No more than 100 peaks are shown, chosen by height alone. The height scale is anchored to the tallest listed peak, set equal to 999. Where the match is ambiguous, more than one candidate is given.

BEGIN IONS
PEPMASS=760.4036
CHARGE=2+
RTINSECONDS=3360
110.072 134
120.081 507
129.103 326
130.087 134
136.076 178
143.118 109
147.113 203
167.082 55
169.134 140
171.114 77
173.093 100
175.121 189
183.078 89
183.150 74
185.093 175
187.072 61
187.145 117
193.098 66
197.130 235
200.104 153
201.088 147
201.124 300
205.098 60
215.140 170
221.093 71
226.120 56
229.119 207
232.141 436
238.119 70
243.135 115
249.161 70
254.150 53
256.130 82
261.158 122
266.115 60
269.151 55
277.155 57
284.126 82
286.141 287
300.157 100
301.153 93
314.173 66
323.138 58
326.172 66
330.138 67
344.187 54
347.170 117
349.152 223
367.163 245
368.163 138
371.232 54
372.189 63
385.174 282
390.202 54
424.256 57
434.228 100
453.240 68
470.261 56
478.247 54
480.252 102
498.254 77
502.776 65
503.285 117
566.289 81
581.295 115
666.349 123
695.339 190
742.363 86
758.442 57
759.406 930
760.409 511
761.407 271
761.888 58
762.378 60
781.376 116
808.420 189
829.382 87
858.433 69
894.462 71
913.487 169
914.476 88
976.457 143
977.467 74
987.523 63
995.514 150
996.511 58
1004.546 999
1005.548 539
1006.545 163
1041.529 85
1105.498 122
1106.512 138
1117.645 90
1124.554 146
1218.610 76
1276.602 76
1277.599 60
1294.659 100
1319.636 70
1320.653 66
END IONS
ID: EATTLPVINFTGEK [0.99]
Share of listed intensity explained: 34%; Cleavages seen: 7 of 13; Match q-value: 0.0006
Peak identities:
| m/z | ion |
|---|---|
| 147.113 | y1 |
| 434.228 | y4 |
| 581.295 | y5 |
| 695.339 | y6 |
| 808.420 | y7 |
| 1004.546 | y9 |
| 502.776 | y9++ |
| 201.088 | b2 |
| 129.103 | y1-H2O |
| 130.087 | y1-NH3 |
| 987.523 | y9-NH3 |
| 183.078 | b2-H2O |
| 284.126 | b3-H2O |
| 385.174 | b4-H2O |
| 498.254 | b5-H2O |
| 173.093 | a2 |
| 760.409 | parent++ |
| 424.256 | internal PVIN |
| 120.081 | imm(F) |
| 1005.548 | y9 iso1 |
| 1006.545 | y9 iso2 |

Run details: The sample was digested using trypsin. Acquired with HCD fragmentation.